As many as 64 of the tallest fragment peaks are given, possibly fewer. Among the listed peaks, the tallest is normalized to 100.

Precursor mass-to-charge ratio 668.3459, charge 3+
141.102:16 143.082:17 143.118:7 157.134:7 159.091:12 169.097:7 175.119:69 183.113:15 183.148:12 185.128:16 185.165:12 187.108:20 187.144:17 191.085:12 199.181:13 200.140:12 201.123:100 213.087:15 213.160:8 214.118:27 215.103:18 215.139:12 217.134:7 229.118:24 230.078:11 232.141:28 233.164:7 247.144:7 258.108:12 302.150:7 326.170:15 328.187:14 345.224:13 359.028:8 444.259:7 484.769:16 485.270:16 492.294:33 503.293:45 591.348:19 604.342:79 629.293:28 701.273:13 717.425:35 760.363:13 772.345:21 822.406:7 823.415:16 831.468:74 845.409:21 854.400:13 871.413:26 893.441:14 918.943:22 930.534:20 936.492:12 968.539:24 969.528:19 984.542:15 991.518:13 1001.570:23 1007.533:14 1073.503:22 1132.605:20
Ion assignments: y1 +R 175.12; y4 +TQV 503.29; y5 +T 604.34; y6 +L 717.43; y7 +N 831.47; y8 +V 930.53; y9 +A 1001.57; y10 +M 1132.61; b2 +DL 229.12; b7 772.35; b8 +V 871.41; b10 +MA 1073.50; y9-NH3 984.54; a2 201.12; internal LT-CO 187.14; internal NV 214.12; internal LT 215.14; internal DN 230.08; internal VMA 302.15
Proposed peptide: DLTDNVNVMAVNLTTQVR (99%)
Elemental formula: C83H143N25O30S
Calculated monoisotopic mass: 2002.0153 Da
Precursor mass error: +0.3 ppm
Explained intensity: 50%
Cleavages seen: 10 of 17
Protein: histidine kinase (MXAN_6735, Q1CXM1)
Residues: 637-654
Organism: Myxococcus xanthus
Stretches of unproven order: D1-L2, T3-N7, T15-V17

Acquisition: The sample was prepared from Myxococcus xanthus DK 1622. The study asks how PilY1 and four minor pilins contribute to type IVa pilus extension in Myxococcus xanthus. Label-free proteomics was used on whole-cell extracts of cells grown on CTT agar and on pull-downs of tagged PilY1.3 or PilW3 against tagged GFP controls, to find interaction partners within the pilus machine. Experimental condition: strain: DK1622 derivative. The protease here was trypsin. The peptides were measured on Q Exactive.